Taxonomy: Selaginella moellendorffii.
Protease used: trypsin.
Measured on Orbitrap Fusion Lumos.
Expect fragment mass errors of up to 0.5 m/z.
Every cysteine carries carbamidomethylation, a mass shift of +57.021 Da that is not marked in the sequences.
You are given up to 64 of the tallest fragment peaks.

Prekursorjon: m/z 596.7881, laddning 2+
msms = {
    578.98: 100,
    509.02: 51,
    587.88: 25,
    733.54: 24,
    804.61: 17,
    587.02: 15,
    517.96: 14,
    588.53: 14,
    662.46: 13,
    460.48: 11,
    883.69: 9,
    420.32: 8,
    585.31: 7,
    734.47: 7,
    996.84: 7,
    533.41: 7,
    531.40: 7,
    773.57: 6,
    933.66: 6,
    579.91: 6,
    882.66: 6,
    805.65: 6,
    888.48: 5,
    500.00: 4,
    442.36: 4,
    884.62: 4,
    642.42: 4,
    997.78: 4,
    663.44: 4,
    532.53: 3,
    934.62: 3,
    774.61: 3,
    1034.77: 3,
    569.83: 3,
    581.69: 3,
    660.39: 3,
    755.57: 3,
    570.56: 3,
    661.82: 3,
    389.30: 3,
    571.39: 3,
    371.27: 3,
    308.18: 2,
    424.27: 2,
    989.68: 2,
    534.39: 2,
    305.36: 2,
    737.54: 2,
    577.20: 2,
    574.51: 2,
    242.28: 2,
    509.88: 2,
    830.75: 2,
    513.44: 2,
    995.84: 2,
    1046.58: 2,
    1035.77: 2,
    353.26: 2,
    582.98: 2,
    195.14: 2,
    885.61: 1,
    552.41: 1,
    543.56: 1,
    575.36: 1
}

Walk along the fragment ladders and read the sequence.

The precursor, m/z 596.7881 with charge state 2+, has neutral mass 1191.562 Da.

The y ladder begins at 19.018 (water plus a proton) and is read from the C-terminus:
y ion 305.36: +286.34 = an unread stretch
y ion 420.32: +114.96 = D
y ion 533.41: +113.09 = L/I
y ion 662.46: +129.05 = E
y ion 733.54: +71.08 = A
y ion 804.61: +71.07 = A
y ion 933.66: +129.05 = E
y ion 1034.77: +101.11 = T
Beyond the last y ion, up to the whole peptide (MH+): 157.80 = a gap, perhaps A + S, or G + T

Reading the b ions from the N-terminus, with a proton (1.007) as the start:
b ion 389.30: +388.29 = an unread stretch
b ion 460.48: +71.18 = A
b ion 531.40: +70.92 = A
b ion 660.39: +128.99 = E
b ion 773.57: +113.18 = L/I
b ion 888.48: +114.91 = D
b ion 989.68: +101.20 = T
b ion 1046.58: +56.90 = G
Subtract the last b ion from the whole peptide (MH+, less water): 127.98 = K/Q

Together the steps give (157.80 Da)TEAAELDTG(K/Q), with each open stretch written as its mass. L = Leu or Ile.

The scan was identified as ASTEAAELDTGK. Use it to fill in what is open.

AS weighs 158.069, for the gap of 157.80.
Calculated mass 1191.562 Da; observed 1191.562 Da.

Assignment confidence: near certain, 99%
What each peak is: 242.28 b3-H2O; 305.36 y3; 371.27 b4-H2O; 389.30 b4; 420.32 y4; 442.36 b5-H2O; 460.48 b5; 509.02 y10-H2O²⁺; 517.96 y10²⁺; 531.40 b6; 533.41 y5; 534.39 y5 isotope; 587.88 precursor-H2O²⁺; 642.42 b7-H2O; 660.39 b7; 662.46 y6; 663.44 y6 isotope; 733.54 y7; 734.47 y7 isotope; 755.57 b8-H2O; 773.57 b8; 774.61 b8 isotope; 804.61 y8; 805.65 y8 isotope; 888.48 b9; 933.66 y9; 934.62 y9 isotope; 989.68 b10; 1034.77 y10; 1035.77 y10 isotope; 1046.58 b11